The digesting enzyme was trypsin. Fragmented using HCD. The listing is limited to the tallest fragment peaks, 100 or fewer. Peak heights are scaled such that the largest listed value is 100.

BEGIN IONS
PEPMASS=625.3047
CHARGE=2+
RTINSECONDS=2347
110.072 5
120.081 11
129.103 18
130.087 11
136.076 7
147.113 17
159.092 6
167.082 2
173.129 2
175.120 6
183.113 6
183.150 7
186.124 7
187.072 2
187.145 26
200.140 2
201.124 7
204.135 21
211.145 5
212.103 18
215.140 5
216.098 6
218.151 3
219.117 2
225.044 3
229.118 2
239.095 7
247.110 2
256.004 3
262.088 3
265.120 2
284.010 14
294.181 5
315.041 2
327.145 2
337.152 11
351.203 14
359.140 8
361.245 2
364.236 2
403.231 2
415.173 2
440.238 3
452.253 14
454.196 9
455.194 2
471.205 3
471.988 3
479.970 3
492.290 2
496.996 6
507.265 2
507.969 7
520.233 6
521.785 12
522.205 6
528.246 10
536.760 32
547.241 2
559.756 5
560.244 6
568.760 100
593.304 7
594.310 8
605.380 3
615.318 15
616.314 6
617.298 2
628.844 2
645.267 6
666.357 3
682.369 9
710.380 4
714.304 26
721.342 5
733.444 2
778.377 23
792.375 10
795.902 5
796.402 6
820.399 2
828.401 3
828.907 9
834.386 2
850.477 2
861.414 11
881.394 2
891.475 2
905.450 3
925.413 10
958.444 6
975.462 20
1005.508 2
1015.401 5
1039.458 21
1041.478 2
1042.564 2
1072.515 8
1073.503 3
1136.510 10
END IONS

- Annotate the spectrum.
  - 120.08: imm. F
- 129.10: y1-H2O
- 130.09: y1-NH3
- 136.08: imm. Y
- 147.11: y1
- 183.15: a2
- 186.12: y2-H2O
- 204.14: y2
- 211.15: b2
- 212.10: internal PN
- 247.11: internal YT-H2O
- 262.09: internal NM[Oxidation]
- 265.12: internal YT
- 351.20: y3
- 359.14: internal PNM[Oxidation]
- 452.25: y4
- 455.19: b4-NH3
- 520.23: y8²⁺
- 522.21: internal PNM[Oxidation]Y
- 536.76: y9-CH4SO²⁺
- 559.76: y9-H2O²⁺
- 560.24: y9-NH3²⁺
- 568.76: y9²⁺
- 593.30: p-CH4SO²⁺
- 615.32: y5
- 778.38: y6
- 861.41: y7-CH4SO
- 881.39: b7-H2O
- 925.41: y7
- 975.46: y8-CH4SO
- 1039.46: y8
- 1072.52: y9-CH4SO
- 1136.51: y9

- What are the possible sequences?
  IPNM[Oxidation]YYTFGK (prob. 99%)

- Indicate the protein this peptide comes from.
  Zinc finger protein 354C (ZNF354C, Q86Y25), residues 186 to 195.

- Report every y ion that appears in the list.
  y1, y2, y3, y4, y5, y6, y7, y8 and y9.

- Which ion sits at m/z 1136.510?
  Peak at m/z 1136.510, assigned y9: the last 9 residues (PNMYYTFGK), charge 1+.